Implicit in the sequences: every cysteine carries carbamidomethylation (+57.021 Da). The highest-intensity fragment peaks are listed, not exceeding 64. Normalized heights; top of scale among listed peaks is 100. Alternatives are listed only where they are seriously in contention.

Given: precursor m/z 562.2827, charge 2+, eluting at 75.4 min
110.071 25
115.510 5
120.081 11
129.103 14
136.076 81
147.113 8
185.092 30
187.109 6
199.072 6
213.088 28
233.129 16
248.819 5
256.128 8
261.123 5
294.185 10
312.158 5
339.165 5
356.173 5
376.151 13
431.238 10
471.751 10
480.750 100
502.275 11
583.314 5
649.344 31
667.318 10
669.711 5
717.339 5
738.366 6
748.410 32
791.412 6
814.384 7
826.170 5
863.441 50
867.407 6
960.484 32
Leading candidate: YPDVFAHFK - confident
PTMs: none; Mass error: +0.9 ppm; Share of listed intensity explained: 86%; Backbone bonds with an ion: 8 of 8; Organism: Homo sapiens; Termini: one end was not made by the enzyme; Stretches of unproven order: none
Interpreted peaks: 147.113 is y1, 294.185 is y2, 431.238 is y3, 502.275 is y4, 649.344 is y5, 748.410 is y6, 863.441 is y7, 960.484 is y8, 480.750 is y8++, 261.123 is b2, 376.151 is b3, 129.103 is y1-H2O, 471.751 is y8-H2O++, 233.129 is a2, 185.092 is int PD-CO, 213.088 is int PD, 356.173 is int FAH, 667.318 is int PDVFAH, 110.071 is imm H, 120.081 is imm F, 136.076 is imm Y

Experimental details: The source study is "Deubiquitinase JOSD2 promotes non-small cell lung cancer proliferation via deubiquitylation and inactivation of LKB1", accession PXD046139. Derived from Homo sapiens. Sample details: material: cell lysate affinity pull-down. Proteins were cut into peptides with trypsin. Recorded with HCD fragmentation (instrument: Q Exactive Plus).